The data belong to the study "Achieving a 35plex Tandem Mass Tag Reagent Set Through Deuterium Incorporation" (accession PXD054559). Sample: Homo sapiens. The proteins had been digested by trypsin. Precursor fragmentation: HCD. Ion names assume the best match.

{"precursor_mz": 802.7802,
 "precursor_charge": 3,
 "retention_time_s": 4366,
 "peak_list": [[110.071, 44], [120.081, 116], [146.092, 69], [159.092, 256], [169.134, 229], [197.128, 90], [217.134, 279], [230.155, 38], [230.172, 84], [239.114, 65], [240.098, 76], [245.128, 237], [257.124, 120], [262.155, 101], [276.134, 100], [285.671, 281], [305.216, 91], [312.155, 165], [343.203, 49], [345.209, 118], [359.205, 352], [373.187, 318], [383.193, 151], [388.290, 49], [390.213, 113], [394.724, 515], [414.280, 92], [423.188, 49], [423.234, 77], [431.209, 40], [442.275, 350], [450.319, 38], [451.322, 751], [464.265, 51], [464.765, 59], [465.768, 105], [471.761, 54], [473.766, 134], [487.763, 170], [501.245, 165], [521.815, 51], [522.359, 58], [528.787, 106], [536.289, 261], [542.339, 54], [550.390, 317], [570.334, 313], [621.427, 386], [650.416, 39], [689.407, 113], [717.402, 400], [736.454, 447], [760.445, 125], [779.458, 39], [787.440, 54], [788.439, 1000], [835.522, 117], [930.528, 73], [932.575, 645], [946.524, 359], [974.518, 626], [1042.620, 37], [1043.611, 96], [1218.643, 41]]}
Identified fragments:
  451.32 y1
  550.39 y2
  621.43 y3
  736.45 y4
  835.52 y5
  932.58 y6
  442.28 b1
  570.33 b2
  285.67 b2++
  717.40 b3
  359.21 b3++
  788.44 b4
  394.72 b4++
  974.52 b5
  487.76 b5++
  536.29 b6++
  1218.64 b7
  1042.62 y7-H2O
  1043.61 y7-NH3
  521.82 y7-H2O++
  414.28 a1
  542.34 a2
  689.41 a3
  760.45 a4
  946.52 a5
  169.13 internal PV-CO
  197.13 internal PV
  217.13 internal PF-CO
  245.13 internal PF
  257.12 internal QQ
  276.13 internal QF
  312.16 internal PVD
  373.19 internal PFQ
  383.19 internal PVDA
  431.21 internal WPF
  501.25 internal PFQQ
  110.07 imm. H
  120.08 imm. F
  159.09 imm. W
  305.22 cleaved tag
Call: (tmtpro)-HQFAWPFQQPVDAVK(tmtpro) - 99%
Mods: a TMTpro tag on the N-terminus and a TMTpro tag on K15
Molecular formula: C102[13C]14H170N24[15N]4O27
Calculated mass: 2405.3141 Da
Matched intensity: 86%
Stretches of unproven order: none